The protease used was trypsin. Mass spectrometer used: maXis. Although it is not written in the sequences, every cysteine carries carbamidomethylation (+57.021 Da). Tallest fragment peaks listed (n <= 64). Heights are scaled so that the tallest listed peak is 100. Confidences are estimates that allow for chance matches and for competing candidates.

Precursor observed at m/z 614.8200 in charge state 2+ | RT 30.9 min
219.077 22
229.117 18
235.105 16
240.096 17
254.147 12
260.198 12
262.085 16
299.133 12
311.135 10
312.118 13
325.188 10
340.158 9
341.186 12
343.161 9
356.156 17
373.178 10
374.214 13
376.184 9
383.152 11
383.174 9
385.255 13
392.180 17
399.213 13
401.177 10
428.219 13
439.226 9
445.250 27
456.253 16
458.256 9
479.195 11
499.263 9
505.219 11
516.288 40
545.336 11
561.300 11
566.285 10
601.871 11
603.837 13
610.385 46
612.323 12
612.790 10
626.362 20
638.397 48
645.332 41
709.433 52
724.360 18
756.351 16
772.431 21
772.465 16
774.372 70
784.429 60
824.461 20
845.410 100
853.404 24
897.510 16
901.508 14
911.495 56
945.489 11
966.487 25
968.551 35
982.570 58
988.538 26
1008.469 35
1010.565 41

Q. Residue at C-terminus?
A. Residue: arginine (R).

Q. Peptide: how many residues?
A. The peptide has 12 residues.

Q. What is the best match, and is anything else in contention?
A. AM[Oxidation]VSDAPGVPLR
Reliability: confident, 99%
Competing matches: nothing close

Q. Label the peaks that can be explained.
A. 219.077 b2, 254.147 b3-CH4SO, 385.255 y3, 456.253 y9(2+), 638.397 y6, 709.433 y7, 824.461 y8, 911.495 y9, 1010.565 y10

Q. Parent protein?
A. A_IG002N01.4 protein (A_IG002N01.4, O04604), residues 727 to 738 (not unique: other genes encoding it, 6).

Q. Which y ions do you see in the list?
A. y3, y6, y7, y8, y9 and y10.

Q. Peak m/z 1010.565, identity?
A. The ion observed at m/z 1010.565 is y10. It represents the last 10 residues (VSDAPGVPLR), charge 1+.